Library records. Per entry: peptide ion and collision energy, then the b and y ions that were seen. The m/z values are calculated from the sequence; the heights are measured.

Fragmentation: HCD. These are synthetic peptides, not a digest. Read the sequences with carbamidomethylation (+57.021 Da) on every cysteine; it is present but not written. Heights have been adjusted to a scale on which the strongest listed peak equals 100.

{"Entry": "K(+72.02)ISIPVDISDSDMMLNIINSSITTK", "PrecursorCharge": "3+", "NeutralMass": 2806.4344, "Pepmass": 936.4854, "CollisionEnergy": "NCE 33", "ions": [
  {"MZ": 863.4833, "y": 100, "annotation": "y8"},
  {"MZ": 750.3992, "y": 65, "annotation": "y7"},
  {"MZ": 1090.6102, "y": 65, "annotation": "y10"},
  {"MZ": 314.2074, "y": 55, "annotation": "b2"},
  {"MZ": 401.2395, "y": 48, "annotation": "b3"},
  {"MZ": 349.2082, "y": 40, "annotation": "y3"},
  {"MZ": 1203.6943, "y": 38, "annotation": "y11"},
  {"MZ": 1029.5286, "y": 31, "annotation": "b18^2"},
  {"MZ": 1342.6737, "y": 31, "annotation": "b12"},
  {"MZ": 636.3563, "y": 30, "annotation": "y6"},
  {"MZ": 825.4716, "y": 30, "annotation": "b7"},
  {"MZ": 976.5673, "y": 29, "annotation": "y9"},
  {"MZ": 514.3235, "y": 23, "annotation": "b4"},
  {"MZ": 147.1128, "y": 21, "annotation": "y1"},
  {"MZ": 248.1605, "y": 18, "annotation": "y2"},
  {"MZ": 1334.7349, "y": 16, "annotation": "y12"},
  {"MZ": 549.3243, "y": 16, "annotation": "y5"},
  {"MZ": 462.2922, "y": 14, "annotation": "y4"},
  {"MZ": 938.5557, "y": 12, "annotation": "b8"},
  {"MZ": 1465.7753, "y": 10, "annotation": "y13"},
  {"MZ": 201.1234, "y": 10, "annotation": "b3^2"},
  {"MZ": 513.2975, "y": 9, "annotation": "b9^2"},
  {"MZ": 710.4447, "y": 8, "annotation": "b6"},
  {"MZ": 469.7815, "y": 8, "annotation": "b8^2"},
  {"MZ": 614.3270, "y": 8, "annotation": "b11^2"},
  {"MZ": 432.2453, "y": 8, "annotation": "y8^2"},
  {"MZ": 1473.7141, "y": 7, "annotation": "b13"},
  {"MZ": 1140.6146, "y": 6, "annotation": "b10"},
  {"MZ": 413.2395, "y": 6, "annotation": "b7^2"},
  {"MZ": 175.1077, "y": 2, "annotation": "y3^2"}
]}

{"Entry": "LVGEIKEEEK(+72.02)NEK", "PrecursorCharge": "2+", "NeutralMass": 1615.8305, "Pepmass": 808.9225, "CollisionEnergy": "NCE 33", "ions": [
  {"MZ": 1105.5371, "y": 100, "annotation": "y8"},
  {"MZ": 977.4422, "y": 98, "annotation": "y7"},
  {"MZ": 399.2238, "y": 66, "annotation": "b4"},
  {"MZ": 702.8463, "y": 62, "annotation": "y11^2"},
  {"MZ": 1404.6853, "y": 58, "annotation": "y11"},
  {"MZ": 213.1598, "y": 56, "annotation": "b2"},
  {"MZ": 1218.6212, "y": 51, "annotation": "y9"},
  {"MZ": 752.3805, "y": 50, "annotation": "y12^2"},
  {"MZ": 590.3144, "y": 44, "annotation": "y4"},
  {"MZ": 848.3996, "y": 33, "annotation": "y6"},
  {"MZ": 147.1128, "y": 32, "annotation": "y1"},
  {"MZ": 390.1983, "y": 24, "annotation": "y3"},
  {"MZ": 553.2722, "y": 22, "annotation": "y8^2"},
  {"MZ": 270.1812, "y": 22, "annotation": "b3"},
  {"MZ": 276.1554, "y": 17, "annotation": "y2"},
  {"MZ": 719.3570, "y": 17, "annotation": "y5"},
  {"MZ": 609.8143, "y": 16, "annotation": "y9^2"},
  {"MZ": 1227.6467, "y": 13, "annotation": "b10"}
]}

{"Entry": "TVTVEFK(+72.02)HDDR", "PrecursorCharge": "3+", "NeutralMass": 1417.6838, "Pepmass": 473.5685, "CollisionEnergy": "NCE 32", "ions": [
  {"MZ": 201.1234, "y": 100, "annotation": "b2"},
  {"MZ": 609.7911, "y": 83, "annotation": "y9^2"},
  {"MZ": 290.1459, "y": 51, "annotation": "y2"},
  {"MZ": 175.1190, "y": 50, "annotation": "y1"},
  {"MZ": 542.2318, "y": 49, "annotation": "y4"},
  {"MZ": 509.7331, "y": 44, "annotation": "y7^2"},
  {"MZ": 1018.4589, "y": 41, "annotation": "y7"},
  {"MZ": 889.4163, "y": 35, "annotation": "y6"},
  {"MZ": 742.3478, "y": 27, "annotation": "y5"},
  {"MZ": 445.2118, "y": 24, "annotation": "y6^2"},
  {"MZ": 559.2673, "y": 22, "annotation": "y8^2"},
  {"MZ": 405.1729, "y": 21, "annotation": "y3"},
  {"MZ": 302.1711, "y": 7, "annotation": "b3"},
  {"MZ": 271.6195, "y": 4, "annotation": "y4^2"},
  {"MZ": 371.6776, "y": 4, "annotation": "y5^2"},
  {"MZ": 659.3253, "y": 4, "annotation": "y10^2"},
  {"MZ": 439.2369, "y": 4, "annotation": "b7^2"},
  {"MZ": 1117.5272, "y": 2, "annotation": "y8"},
  {"MZ": 565.2798, "y": 2, "annotation": "b9^2"}
]}

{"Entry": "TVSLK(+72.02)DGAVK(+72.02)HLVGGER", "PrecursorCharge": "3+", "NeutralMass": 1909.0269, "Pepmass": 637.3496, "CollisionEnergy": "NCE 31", "ions": [
  {"MZ": 201.1234, "y": 100, "annotation": "b2"},
  {"MZ": 755.4046, "y": 72, "annotation": "y13^2"},
  {"MZ": 855.4626, "y": 59, "annotation": "y15^2"},
  {"MZ": 175.1190, "y": 45, "annotation": "y1"},
  {"MZ": 767.4158, "y": 38, "annotation": "y7"},
  {"MZ": 655.3466, "y": 33, "annotation": "y12^2"},
  {"MZ": 418.2045, "y": 32, "annotation": "y4"},
  {"MZ": 484.2696, "y": 26, "annotation": "y8^2"},
  {"MZ": 597.8331, "y": 21, "annotation": "y11^2"},
  {"MZ": 967.5320, "y": 21, "annotation": "y8"},
  {"MZ": 288.1554, "y": 20, "annotation": "b3"},
  {"MZ": 775.4329, "y": 20, "annotation": "b14^2"},
  {"MZ": 630.3569, "y": 17, "annotation": "y6"},
  {"MZ": 517.2729, "y": 16, "annotation": "y5"},
  {"MZ": 304.1616, "y": 15, "annotation": "y2"},
  {"MZ": 1066.6003, "y": 15, "annotation": "y9"},
  {"MZ": 811.9467, "y": 13, "annotation": "y14^2"},
  {"MZ": 1194.6589, "y": 13, "annotation": "y11"},
  {"MZ": 384.2116, "y": 12, "annotation": "y7^2"},
  {"MZ": 401.2395, "y": 12, "annotation": "b4"},
  {"MZ": 361.1830, "y": 8, "annotation": "y3"},
  {"MZ": 569.3224, "y": 7, "annotation": "y10^2"},
  {"MZ": 601.3555, "y": 7, "annotation": "b5"},
  {"MZ": 1309.6859, "y": 7, "annotation": "y12"},
  {"MZ": 1137.6375, "y": 3, "annotation": "y10"},
  {"MZ": 943.5095, "y": 2, "annotation": "b9"},
  {"MZ": 773.4039, "y": 2, "annotation": "b7"},
  {"MZ": 181.0951, "y": 1, "annotation": "y3^2"},
  {"MZ": 844.4411, "y": 1, "annotation": "b8"},
  {"MZ": 1509.8020, "y": 1, "annotation": "y13"},
  {"MZ": 533.8038, "y": 1, "annotation": "y9^2"},
  {"MZ": 697.3879, "y": 1, "annotation": "b12^2"},
  {"MZ": 472.2584, "y": 1, "annotation": "b9^2"}
]}

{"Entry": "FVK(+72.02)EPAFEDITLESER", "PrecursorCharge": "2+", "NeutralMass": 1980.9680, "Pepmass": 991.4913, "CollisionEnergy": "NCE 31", "ions": [
  {"MZ": 1406.6798, "y": 100, "annotation": "y12"},
  {"MZ": 447.2602, "y": 54, "annotation": "b3"},
  {"MZ": 175.1190, "y": 40, "annotation": "y1"},
  {"MZ": 576.3028, "y": 21, "annotation": "b4"},
  {"MZ": 847.4520, "y": 19, "annotation": "y7"},
  {"MZ": 1238.5900, "y": 19, "annotation": "y10"},
  {"MZ": 391.1936, "y": 15, "annotation": "y3"},
  {"MZ": 247.1441, "y": 15, "annotation": "b2"},
  {"MZ": 744.3926, "y": 12, "annotation": "b6"},
  {"MZ": 734.3679, "y": 11, "annotation": "y6"},
  {"MZ": 1091.5215, "y": 11, "annotation": "y9"},
  {"MZ": 546.2644, "y": 10, "annotation": "y9^2"},
  {"MZ": 520.2361, "y": 9, "annotation": "y4"},
  {"MZ": 655.3171, "y": 8, "annotation": "y11^2"},
  {"MZ": 1535.7224, "y": 8, "annotation": "y13"},
  {"MZ": 633.3203, "y": 7, "annotation": "y5"},
  {"MZ": 1309.6271, "y": 5, "annotation": "y11"},
  {"MZ": 703.8436, "y": 5, "annotation": "y12^2"},
  {"MZ": 796.3981, "y": 4, "annotation": "b13^2"},
  {"MZ": 1349.6624, "y": 4, "annotation": "b11"},
  {"MZ": 891.4611, "y": 4, "annotation": "b7"},
  {"MZ": 1735.8385, "y": 3, "annotation": "y14"},
  {"MZ": 1135.5306, "y": 2, "annotation": "b9"},
  {"MZ": 868.4229, "y": 2, "annotation": "y14^2"},
  {"MZ": 917.9571, "y": 1, "annotation": "y15^2"},
  {"MZ": 568.2689, "y": 1, "annotation": "b9^2"}
]}

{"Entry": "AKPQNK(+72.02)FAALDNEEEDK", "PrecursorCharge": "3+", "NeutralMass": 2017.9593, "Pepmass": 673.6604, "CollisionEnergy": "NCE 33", "ions": [
  {"MZ": 878.3374, "y": 100, "annotation": "y7"},
  {"MZ": 1062.4586, "y": 58, "annotation": "y9"},
  {"MZ": 991.4214, "y": 55, "annotation": "y8"},
  {"MZ": 763.3104, "y": 42, "annotation": "y6"},
  {"MZ": 200.1394, "y": 32, "annotation": "b2"},
  {"MZ": 1133.4957, "y": 31, "annotation": "y10"},
  {"MZ": 1028.5524, "y": 30, "annotation": "b9"},
  {"MZ": 147.1128, "y": 26, "annotation": "y1"},
  {"MZ": 520.2249, "y": 22, "annotation": "y4"},
  {"MZ": 262.1397, "y": 21, "annotation": "y2"},
  {"MZ": 957.5153, "y": 20, "annotation": "b8"},
  {"MZ": 739.4097, "y": 17, "annotation": "b6"},
  {"MZ": 391.1823, "y": 14, "annotation": "y3"},
  {"MZ": 886.4781, "y": 14, "annotation": "b7"},
  {"MZ": 370.2085, "y": 14, "annotation": "b6^2"},
  {"MZ": 649.2675, "y": 14, "annotation": "y5"},
  {"MZ": 1280.5641, "y": 10, "annotation": "y11"},
  {"MZ": 479.2613, "y": 6, "annotation": "b8^2"},
  {"MZ": 496.2144, "y": 5, "annotation": "y8^2"},
  {"MZ": 443.7427, "y": 4, "annotation": "b7^2"},
  {"MZ": 270.1505, "y": 3, "annotation": "b5^2"}
]}

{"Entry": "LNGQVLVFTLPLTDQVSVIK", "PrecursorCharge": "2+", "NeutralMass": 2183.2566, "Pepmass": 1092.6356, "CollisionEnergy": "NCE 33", "ions": [
  {"MZ": 1099.6357, "y": 100, "annotation": "y10"},
  {"MZ": 285.1557, "y": 44, "annotation": "b3"},
  {"MZ": 1460.8359, "y": 36, "annotation": "y13"},
  {"MZ": 228.1343, "y": 33, "annotation": "b2"},
  {"MZ": 512.2827, "y": 29, "annotation": "b5"},
  {"MZ": 1313.7675, "y": 26, "annotation": "y12"},
  {"MZ": 446.2973, "y": 25, "annotation": "y4"},
  {"MZ": 413.2143, "y": 24, "annotation": "b4"},
  {"MZ": 1212.7198, "y": 20, "annotation": "y11"},
  {"MZ": 673.4243, "y": 19, "annotation": "y6"},
  {"MZ": 1559.9043, "y": 17, "annotation": "y14"},
  {"MZ": 889.4989, "y": 12, "annotation": "y8"},
  {"MZ": 545.3657, "y": 12, "annotation": "y5"},
  {"MZ": 625.3668, "y": 12, "annotation": "b6"},
  {"MZ": 260.1969, "y": 10, "annotation": "y2"},
  {"MZ": 788.4512, "y": 10, "annotation": "y7"},
  {"MZ": 1672.9884, "y": 10, "annotation": "y15"},
  {"MZ": 147.1128, "y": 8, "annotation": "y1"},
  {"MZ": 724.4352, "y": 4, "annotation": "b7"},
  {"MZ": 1002.5830, "y": 3, "annotation": "y9"},
  {"MZ": 1772.0568, "y": 3, "annotation": "y16"},
  {"MZ": 359.2653, "y": 3, "annotation": "y3"}
]}

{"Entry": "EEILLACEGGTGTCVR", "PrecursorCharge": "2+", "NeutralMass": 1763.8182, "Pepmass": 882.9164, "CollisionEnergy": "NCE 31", "ions": [
  {"MZ": 1167.4882, "y": 100, "annotation": "y11"},
  {"MZ": 259.0925, "y": 55, "annotation": "b2"},
  {"MZ": 1096.4510, "y": 48, "annotation": "y10"},
  {"MZ": 372.1765, "y": 47, "annotation": "b3"},
  {"MZ": 807.3777, "y": 43, "annotation": "y8"},
  {"MZ": 485.2606, "y": 32, "annotation": "b4"},
  {"MZ": 1280.5721, "y": 30, "annotation": "y12"},
  {"MZ": 936.4203, "y": 28, "annotation": "y9"},
  {"MZ": 175.1190, "y": 27, "annotation": "y1"},
  {"MZ": 434.2180, "y": 12, "annotation": "y3"},
  {"MZ": 592.2872, "y": 10, "annotation": "y5"},
  {"MZ": 693.3348, "y": 9, "annotation": "y6"},
  {"MZ": 829.4124, "y": 6, "annotation": "b7"},
  {"MZ": 1393.6562, "y": 5, "annotation": "y13"},
  {"MZ": 669.3818, "y": 5, "annotation": "b6"},
  {"MZ": 274.1874, "y": 3, "annotation": "y2"},
  {"MZ": 535.2657, "y": 3, "annotation": "y4"},
  {"MZ": 1506.7404, "y": 3, "annotation": "y14"},
  {"MZ": 750.3563, "y": 2, "annotation": "y7"},
  {"MZ": 598.3447, "y": 2, "annotation": "b5"}
]}

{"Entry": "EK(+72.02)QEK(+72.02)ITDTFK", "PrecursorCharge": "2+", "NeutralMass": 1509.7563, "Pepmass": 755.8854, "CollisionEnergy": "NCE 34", "ions": [
  {"MZ": 147.1128, "y": 100, "annotation": "y1"},
  {"MZ": 611.3035, "y": 68, "annotation": "y5"},
  {"MZ": 724.3876, "y": 53, "annotation": "y6"},
  {"MZ": 1181.6049, "y": 35, "annotation": "y9"},
  {"MZ": 1053.5463, "y": 34, "annotation": "y8"},
  {"MZ": 330.1660, "y": 33, "annotation": "b2"},
  {"MZ": 294.1812, "y": 31, "annotation": "y2"},
  {"MZ": 924.5037, "y": 29, "annotation": "y7"},
  {"MZ": 395.2289, "y": 27, "annotation": "y3"},
  {"MZ": 510.2558, "y": 22, "annotation": "y4"},
  {"MZ": 458.2245, "y": 22, "annotation": "b3"}
]}

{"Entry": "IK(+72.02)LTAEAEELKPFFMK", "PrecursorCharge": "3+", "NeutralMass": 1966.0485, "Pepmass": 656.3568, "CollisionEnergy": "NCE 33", "ions": [
  {"MZ": 669.3429, "y": 100, "annotation": "y5"},
  {"MZ": 314.2074, "y": 82, "annotation": "b2"},
  {"MZ": 770.8894, "y": 32, "annotation": "y13^2"},
  {"MZ": 147.1128, "y": 32, "annotation": "y1"},
  {"MZ": 1239.6442, "y": 30, "annotation": "y10"},
  {"MZ": 797.4379, "y": 29, "annotation": "y6"},
  {"MZ": 1168.6071, "y": 26, "annotation": "y9"},
  {"MZ": 278.1533, "y": 26, "annotation": "y2"},
  {"MZ": 827.4315, "y": 23, "annotation": "y14^2"},
  {"MZ": 1039.5645, "y": 21, "annotation": "y8"},
  {"MZ": 910.5219, "y": 19, "annotation": "y7"},
  {"MZ": 620.3257, "y": 16, "annotation": "y10^2"},
  {"MZ": 1368.6868, "y": 16, "annotation": "y11"},
  {"MZ": 927.4895, "y": 16, "annotation": "y15^2"},
  {"MZ": 720.3656, "y": 15, "annotation": "y12^2"},
  {"MZ": 1439.7239, "y": 15, "annotation": "y12"},
  {"MZ": 425.2217, "y": 13, "annotation": "y3"},
  {"MZ": 427.2915, "y": 13, "annotation": "b3"},
  {"MZ": 520.2859, "y": 12, "annotation": "y8^2"},
  {"MZ": 1170.6252, "y": 9, "annotation": "b10"},
  {"MZ": 1540.7716, "y": 9, "annotation": "y13"},
  {"MZ": 684.8470, "y": 8, "annotation": "y11^2"},
  {"MZ": 928.4986, "y": 8, "annotation": "b8"},
  {"MZ": 799.4560, "y": 6, "annotation": "b7"},
  {"MZ": 728.4189, "y": 5, "annotation": "b6"},
  {"MZ": 572.2901, "y": 4, "annotation": "y4"}
]}